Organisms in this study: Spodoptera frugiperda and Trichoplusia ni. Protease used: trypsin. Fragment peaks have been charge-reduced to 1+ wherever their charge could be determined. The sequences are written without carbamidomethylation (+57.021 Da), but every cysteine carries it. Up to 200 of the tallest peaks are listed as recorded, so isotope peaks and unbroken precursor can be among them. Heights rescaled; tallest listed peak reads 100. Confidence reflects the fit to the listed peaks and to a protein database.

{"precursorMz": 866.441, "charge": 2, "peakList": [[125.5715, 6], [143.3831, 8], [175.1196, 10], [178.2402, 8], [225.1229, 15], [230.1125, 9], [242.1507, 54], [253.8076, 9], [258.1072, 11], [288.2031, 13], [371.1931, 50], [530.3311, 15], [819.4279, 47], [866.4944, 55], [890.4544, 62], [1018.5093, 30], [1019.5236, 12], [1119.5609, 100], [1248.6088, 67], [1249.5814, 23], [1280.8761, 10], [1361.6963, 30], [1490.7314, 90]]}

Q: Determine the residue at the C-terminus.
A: R, arginine.

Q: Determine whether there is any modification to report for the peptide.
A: No, nothing to report.

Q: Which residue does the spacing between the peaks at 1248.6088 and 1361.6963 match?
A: The residue mass of leucine or isoleucine (L/I) is 113.0841, which matches the gap of 113.0875.

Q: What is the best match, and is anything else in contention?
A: IQELETQASSDLELR 0.99

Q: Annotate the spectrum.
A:
m/z 175.1196: y(1)
m/z 225.1229: b(2)-NH3
m/z 230.1125: TQ internal
m/z 242.1507: b(2)
m/z 258.1072: QE internal
m/z 288.2031: y(2)
m/z 371.1931: b(3)
m/z 530.3311: y(4)
m/z 819.4279: y(7)
m/z 890.4544: y(8)
m/z 1018.5093: y(9)
m/z 1119.5609: y(10)
m/z 1248.6088: y(11)
m/z 1361.6963: y(12)
m/z 1490.7314: y(13)

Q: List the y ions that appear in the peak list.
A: y1, y2, y4, y7, y8, y9, y10, y11, y12 and y13.